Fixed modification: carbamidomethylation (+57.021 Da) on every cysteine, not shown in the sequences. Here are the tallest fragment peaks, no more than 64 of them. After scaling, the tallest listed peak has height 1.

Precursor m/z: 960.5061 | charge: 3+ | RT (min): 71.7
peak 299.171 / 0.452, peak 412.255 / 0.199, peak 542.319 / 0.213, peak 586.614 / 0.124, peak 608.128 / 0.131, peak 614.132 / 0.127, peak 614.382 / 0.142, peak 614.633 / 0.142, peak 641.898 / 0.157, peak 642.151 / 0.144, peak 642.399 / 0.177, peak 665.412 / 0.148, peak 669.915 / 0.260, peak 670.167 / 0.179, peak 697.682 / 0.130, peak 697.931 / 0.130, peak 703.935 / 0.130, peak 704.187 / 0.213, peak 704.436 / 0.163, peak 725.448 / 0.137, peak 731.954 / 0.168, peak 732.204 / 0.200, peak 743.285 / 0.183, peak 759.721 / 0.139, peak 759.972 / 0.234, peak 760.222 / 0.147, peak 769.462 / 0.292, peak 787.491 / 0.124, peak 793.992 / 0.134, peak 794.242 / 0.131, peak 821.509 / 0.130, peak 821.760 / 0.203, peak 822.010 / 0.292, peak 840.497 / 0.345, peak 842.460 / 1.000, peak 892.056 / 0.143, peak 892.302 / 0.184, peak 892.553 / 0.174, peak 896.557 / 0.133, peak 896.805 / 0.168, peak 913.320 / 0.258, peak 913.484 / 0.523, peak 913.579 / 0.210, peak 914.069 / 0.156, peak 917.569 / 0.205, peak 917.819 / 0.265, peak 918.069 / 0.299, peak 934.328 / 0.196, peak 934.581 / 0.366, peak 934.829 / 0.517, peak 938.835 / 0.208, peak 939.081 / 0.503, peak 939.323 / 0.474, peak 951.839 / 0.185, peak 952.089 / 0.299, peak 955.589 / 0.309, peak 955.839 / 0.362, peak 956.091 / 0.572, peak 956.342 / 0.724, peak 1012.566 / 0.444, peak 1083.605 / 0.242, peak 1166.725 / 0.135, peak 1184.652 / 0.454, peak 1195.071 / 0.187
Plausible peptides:
1. ALNLPLFAPDN[Deamidated]AASN[Deamidated]AITAVAPLGVEAEK 80%
Interpreted peaks:
peak 299.171 / 0.452 [b3], peak 412.255 / 0.199 [b4], peak 542.319 / 0.213 [n/a], peak 586.614 / 0.124 [n/a], peak 608.128 / 0.131 [n/a], peak 614.132 / 0.127 [n/a], peak 614.382 / 0.142 [n/a], peak 614.633 / 0.142 [n/a], peak 641.898 / 0.157 [n/a], peak 642.151 / 0.144 [n/a], peak 642.399 / 0.177 [n/a], peak 665.412 / 0.148 [n/a], peak 669.915 / 0.260 [n/a], peak 670.167 / 0.179 [n/a], peak 697.682 / 0.130 [n/a], peak 697.931 / 0.130 [n/a], peak 703.935 / 0.130 [n/a], peak 704.187 / 0.213 [n/a], peak 704.436 / 0.163 [n/a], peak 725.448 / 0.137 [n/a], peak 731.954 / 0.168 [n/a], peak 732.204 / 0.200 [n/a], peak 743.285 / 0.183 [n/a], peak 759.721 / 0.139 [n/a], peak 759.972 / 0.234 [n/a], peak 760.222 / 0.147 [n/a], peak 769.462 / 0.292 [b7], peak 787.491 / 0.124 [n/a], peak 793.992 / 0.134 [n/a], peak 794.242 / 0.131 [n/a], peak 821.509 / 0.130 [n/a], peak 821.760 / 0.203 [n/a], peak 822.010 / 0.292 [n/a], peak 840.497 / 0.345 [b8], peak 842.460 / 1.000 [y8], peak 892.056 / 0.143 [n/a], peak 892.302 / 0.184 [n/a], peak 892.553 / 0.174 [n/a], peak 896.557 / 0.133 [n/a], peak 896.805 / 0.168 [n/a], peak 913.320 / 0.258 [n/a], peak 913.484 / 0.523 [n/a], peak 913.579 / 0.210 [n/a], peak 914.069 / 0.156 [n/a], peak 917.569 / 0.205 [n/a], peak 917.819 / 0.265 [n/a], peak 918.069 / 0.299 [n/a], peak 934.328 / 0.196 [n/a], peak 934.581 / 0.366 [n/a], peak 934.829 / 0.517 [n/a], peak 938.835 / 0.208 [n/a], peak 939.081 / 0.503 [n/a], peak 939.323 / 0.474 [n/a], peak 951.839 / 0.185 [n/a], peak 952.089 / 0.299 [n/a], peak 955.589 / 0.309 [n/a], peak 955.839 / 0.362 [n/a], peak 956.091 / 0.572 [n/a], peak 956.342 / 0.724 [n/a], peak 1012.566 / 0.444 [y10], peak 1083.605 / 0.242 [y11], peak 1166.725 / 0.135 [n/a], peak 1184.652 / 0.454 [y12], peak 1195.071 / 0.187 [n/a]

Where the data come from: Biological source: Synechocystis sp. PCC 6803 substr. GT-I. Sample details: strain: PCC 6803 substrain GT-I; material: cells; medium: BG-11; setting: turbidostat photobioreactor, artificial day-night light regime, 7% CO2. The digest was prepared with trypsin. MS/MS on Q Exactive HF, fragmentation by HCD.